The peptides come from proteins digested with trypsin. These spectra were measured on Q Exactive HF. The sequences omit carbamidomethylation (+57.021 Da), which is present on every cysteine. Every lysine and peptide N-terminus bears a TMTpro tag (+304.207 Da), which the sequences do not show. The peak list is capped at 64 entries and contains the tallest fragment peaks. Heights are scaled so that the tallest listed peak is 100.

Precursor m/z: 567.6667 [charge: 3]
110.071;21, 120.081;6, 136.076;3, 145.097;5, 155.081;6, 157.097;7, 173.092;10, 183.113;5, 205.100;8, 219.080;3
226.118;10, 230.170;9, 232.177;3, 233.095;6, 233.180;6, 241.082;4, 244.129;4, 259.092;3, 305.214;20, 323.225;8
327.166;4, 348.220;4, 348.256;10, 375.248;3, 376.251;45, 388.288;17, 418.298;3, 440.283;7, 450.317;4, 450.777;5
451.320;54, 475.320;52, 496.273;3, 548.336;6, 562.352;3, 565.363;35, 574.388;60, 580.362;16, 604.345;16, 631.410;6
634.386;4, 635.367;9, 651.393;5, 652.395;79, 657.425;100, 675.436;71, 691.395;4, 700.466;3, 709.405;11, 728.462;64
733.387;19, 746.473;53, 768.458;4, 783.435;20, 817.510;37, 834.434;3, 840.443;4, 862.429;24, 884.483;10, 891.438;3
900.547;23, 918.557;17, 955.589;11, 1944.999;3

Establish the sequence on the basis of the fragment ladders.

The precursor has m/z 567.6667 and charge 3+, which gives a neutral mass of 1699.978 Da.

With water plus a proton (19.018) as the starting point, the y ladder from the C-terminus reads:
y1 451.320: +432.302 = K(+304.21)
y2 565.363: +114.043 = N
y3 652.395: +87.032 = S
y4 783.435: +131.040 = M
y5 884.483: +101.048 = T
From the last y ion to the intact peptide (MH+): 816.50 = a gap that this step does not resolve

b series, read from the N-terminus, beginning at a proton (1.007):
b1 376.251: +375.244 = A with the terminal +304.21
b2 475.320: +99.069 = V
b3 574.388: +99.068 = V
b4 675.436: +101.048 = T
b5 746.473: +71.037 = A
b6 817.510: +71.037 = A
b7 918.557: +101.047 = T

Matched to AVVTAATMSNK, 1699.979 Da calc.

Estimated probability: 0.99
Fragment matches: 657.425 -> b4-18; 652.395 -> y3; 675.436 -> b4; 728.462 -> b5-18; 574.388 -> b3; 451.320 -> y1; 746.473 -> b5; 475.320 -> b2; 376.251 -> b1; 817.510 -> b6; 565.363 -> y2; 900.547 -> b7-18; 305.214 -> cleaved tag; 783.435 -> y4; 918.557 -> b7; 884.483 -> y5; 226.118 -> internal TAA-18; 173.092 -> internal TA; 348.256 -> a1; 635.367 -> y3-17; 205.100 -> internal TM-28; 155.081 -> internal TA-18; 548.336 -> y2-17; 233.095 -> internal TM; 145.097 -> internal TA-28; 244.129 -> internal TAA; 634.386 -> y3-18; 219.080 -> internal MS